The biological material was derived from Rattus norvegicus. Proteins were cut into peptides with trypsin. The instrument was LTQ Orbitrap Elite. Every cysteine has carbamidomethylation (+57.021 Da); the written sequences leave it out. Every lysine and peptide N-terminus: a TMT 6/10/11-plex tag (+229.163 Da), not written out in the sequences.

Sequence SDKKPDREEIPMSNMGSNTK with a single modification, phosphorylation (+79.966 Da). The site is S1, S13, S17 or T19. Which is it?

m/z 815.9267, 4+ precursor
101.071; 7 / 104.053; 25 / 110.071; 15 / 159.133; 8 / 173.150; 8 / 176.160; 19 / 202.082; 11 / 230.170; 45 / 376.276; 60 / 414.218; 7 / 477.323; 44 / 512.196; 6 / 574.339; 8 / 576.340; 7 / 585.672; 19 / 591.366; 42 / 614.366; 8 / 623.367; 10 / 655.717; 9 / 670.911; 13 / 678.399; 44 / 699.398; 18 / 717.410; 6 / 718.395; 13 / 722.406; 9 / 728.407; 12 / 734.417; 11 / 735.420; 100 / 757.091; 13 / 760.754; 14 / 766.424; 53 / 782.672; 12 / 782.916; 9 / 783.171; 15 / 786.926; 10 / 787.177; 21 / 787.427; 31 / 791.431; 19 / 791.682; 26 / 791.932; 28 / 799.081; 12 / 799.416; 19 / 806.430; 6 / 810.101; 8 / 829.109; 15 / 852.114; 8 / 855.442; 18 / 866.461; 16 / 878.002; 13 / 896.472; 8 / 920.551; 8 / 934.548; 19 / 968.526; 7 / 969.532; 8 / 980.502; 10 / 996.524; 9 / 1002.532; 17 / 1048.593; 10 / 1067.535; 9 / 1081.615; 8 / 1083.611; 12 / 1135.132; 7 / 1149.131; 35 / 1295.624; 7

The ions b2 at 512.196, y8 at 1067.535 and y10 at 1295.624 fit S1 and not S13. Checked against y4 at 678.399, y5 at 735.420 and y6 at 866.461: S1 fits, no fit for S17. Evidence: y2 at 477.323, y4 at 678.399 and y5 at 735.420. Fits S1. Does not fit T19. The modification sits at S1, so the peptide is S[+79.9663]DKKPDREEIPMSNMGSNTK.

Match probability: 99%
Fragment annotation: immonium M (104.053) | internal SN (202.082) | tag ion (230.170) | y1 (376.276) | b2-H3PO4 (414.218) | y2 (477.323) | b2 (512.196) | y3-NH3 (574.339) | y3 (591.366) | b6-H3PO4 2+ (670.911) | y4 (678.399) | y5-H2O (717.410) | y5-NH3 (718.395) | y5 (735.420) | p-H3PO4 4+ (791.431) | p-H3PO4 4+ M+1 (791.682) | p-H3PO4 4+ M+2 (791.932) | b14 3+ (799.081) | b14 3+ M+1 (799.416) | y6 (866.461) | b9-H3PO4 2+ (878.002) | b10-H3PO4 2+ (934.548) | y7 (980.502) | b12-H3PO4 2+ (1048.593) | y8 (1067.535) | b14-H3PO4 2+ (1149.131) | y10 (1295.624)